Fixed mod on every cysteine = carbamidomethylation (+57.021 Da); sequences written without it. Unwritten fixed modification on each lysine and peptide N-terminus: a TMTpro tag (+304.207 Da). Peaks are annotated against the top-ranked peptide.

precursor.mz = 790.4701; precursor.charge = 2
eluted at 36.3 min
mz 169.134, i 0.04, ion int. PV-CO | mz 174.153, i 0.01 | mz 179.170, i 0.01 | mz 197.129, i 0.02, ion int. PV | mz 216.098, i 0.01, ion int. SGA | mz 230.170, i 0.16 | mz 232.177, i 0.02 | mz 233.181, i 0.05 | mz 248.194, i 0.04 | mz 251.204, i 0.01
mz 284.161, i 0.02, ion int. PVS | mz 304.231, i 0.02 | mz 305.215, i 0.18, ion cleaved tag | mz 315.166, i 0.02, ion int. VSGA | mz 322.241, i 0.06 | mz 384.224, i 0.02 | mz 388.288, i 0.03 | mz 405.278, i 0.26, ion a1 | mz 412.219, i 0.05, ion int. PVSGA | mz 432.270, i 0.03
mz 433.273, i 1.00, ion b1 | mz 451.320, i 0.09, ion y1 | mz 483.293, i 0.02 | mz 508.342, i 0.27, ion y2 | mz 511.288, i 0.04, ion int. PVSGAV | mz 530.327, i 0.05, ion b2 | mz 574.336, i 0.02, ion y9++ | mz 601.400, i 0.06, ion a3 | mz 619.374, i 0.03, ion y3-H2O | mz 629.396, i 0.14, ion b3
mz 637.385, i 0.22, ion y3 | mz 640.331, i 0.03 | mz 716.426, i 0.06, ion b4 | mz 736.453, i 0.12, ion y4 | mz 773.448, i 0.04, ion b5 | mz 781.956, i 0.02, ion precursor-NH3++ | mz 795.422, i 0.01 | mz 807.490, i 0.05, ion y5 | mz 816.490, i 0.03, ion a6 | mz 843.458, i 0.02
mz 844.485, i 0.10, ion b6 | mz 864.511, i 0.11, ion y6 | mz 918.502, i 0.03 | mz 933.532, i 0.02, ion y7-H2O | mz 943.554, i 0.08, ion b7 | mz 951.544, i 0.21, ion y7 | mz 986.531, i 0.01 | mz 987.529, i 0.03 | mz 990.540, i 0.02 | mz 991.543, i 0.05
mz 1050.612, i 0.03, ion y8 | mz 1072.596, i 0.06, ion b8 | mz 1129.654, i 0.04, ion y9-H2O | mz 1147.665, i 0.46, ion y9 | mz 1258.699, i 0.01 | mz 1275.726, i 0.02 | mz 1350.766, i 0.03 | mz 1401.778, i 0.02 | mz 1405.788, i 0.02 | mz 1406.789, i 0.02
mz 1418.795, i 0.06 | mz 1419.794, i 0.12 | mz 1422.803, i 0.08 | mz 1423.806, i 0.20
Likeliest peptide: QPVSGAVEGK
Certainty: 99%
Close rivals: n/a
Formula: C57[13C]14H120N14[15N]4O21
Matched intensity: 75%
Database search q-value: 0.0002

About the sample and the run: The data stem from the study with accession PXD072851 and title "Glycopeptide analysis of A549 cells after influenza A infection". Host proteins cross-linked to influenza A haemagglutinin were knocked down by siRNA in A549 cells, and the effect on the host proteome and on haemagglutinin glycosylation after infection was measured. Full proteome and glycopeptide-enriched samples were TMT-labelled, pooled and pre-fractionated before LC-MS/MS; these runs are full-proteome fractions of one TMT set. Sample details: organism: Homo sapiens; influenza A virus; strain: A549; material: cells; fraction: F13. Digestion was done with trypsin. Tandem mass spectra were obtained by HCD.